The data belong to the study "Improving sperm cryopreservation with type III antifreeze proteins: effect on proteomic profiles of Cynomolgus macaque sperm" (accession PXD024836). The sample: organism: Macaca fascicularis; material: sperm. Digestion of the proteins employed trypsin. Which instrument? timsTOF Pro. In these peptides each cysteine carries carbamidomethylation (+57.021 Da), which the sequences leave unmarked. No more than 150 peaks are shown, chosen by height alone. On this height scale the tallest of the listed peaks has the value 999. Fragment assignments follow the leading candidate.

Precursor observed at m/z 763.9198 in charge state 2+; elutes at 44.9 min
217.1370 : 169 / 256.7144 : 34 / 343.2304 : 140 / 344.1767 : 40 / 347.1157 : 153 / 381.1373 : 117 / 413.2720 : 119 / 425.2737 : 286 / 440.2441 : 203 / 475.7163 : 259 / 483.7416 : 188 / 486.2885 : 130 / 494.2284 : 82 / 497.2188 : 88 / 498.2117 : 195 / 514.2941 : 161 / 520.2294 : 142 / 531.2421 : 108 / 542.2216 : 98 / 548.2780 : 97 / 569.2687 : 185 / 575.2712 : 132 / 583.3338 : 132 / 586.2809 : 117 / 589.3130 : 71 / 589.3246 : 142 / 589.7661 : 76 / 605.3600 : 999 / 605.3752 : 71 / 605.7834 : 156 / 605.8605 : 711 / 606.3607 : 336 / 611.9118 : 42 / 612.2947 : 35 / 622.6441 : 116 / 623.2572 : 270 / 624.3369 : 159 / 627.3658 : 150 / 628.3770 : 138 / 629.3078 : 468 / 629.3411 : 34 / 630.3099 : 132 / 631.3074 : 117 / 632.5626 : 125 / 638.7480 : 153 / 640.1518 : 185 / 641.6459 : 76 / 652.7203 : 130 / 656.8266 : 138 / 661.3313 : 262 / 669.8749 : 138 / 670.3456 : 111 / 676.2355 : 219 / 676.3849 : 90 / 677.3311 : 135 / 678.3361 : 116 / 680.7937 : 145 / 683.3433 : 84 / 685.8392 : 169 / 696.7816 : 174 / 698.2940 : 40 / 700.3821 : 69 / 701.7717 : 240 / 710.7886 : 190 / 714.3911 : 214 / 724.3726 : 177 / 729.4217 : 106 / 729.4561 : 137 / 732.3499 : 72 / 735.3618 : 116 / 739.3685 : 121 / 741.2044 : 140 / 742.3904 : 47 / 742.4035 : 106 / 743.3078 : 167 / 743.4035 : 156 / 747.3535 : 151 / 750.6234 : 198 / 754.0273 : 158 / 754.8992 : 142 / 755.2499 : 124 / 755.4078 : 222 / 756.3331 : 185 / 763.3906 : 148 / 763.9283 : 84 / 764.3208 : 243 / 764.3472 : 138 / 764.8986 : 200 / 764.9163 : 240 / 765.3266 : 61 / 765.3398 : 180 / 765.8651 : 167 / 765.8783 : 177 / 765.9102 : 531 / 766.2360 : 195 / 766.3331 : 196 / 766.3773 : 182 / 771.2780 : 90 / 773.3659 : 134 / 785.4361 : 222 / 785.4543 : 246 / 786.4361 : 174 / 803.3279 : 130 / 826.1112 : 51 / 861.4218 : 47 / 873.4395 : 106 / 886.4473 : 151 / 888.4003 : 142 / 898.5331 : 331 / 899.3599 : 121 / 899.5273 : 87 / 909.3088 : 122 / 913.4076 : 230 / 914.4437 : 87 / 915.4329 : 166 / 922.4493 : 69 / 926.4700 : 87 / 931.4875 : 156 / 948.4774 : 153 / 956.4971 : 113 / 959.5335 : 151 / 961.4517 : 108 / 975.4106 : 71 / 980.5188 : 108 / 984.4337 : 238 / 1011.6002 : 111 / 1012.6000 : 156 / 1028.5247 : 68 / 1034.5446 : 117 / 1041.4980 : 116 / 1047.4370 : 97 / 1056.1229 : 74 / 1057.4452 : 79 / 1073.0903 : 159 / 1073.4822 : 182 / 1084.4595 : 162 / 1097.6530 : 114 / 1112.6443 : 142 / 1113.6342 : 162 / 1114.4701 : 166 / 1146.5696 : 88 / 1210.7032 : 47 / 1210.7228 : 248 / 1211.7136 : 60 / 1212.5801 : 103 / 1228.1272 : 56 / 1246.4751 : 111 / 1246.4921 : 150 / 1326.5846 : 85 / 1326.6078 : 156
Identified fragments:
y3	343.2304
y4-NH3	440.2441
b5-H2O	498.2117
y5	514.2941
y12++	605.3600
y12++ 13C	605.8605
y12++ 13C2	606.3607
y6	627.3658
b6	629.3078
b6 13C	630.3099
y13++	669.8749
b7-H2O	724.3726
b7	742.4035
p-H2O++	754.8992
p-NH3++	755.4078
y8	785.4543
y9	898.5331
y10	1011.6002
y11	1112.6443
Peptide: TSEPTLIGTLGNPVK, probability 99%
Modifications: none; Chemical formula: C67H115N17O23; Explained intensity: 22%; Backbone bonds with an ion: 9 of 14; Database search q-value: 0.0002; Observed mass: 1525.825 Da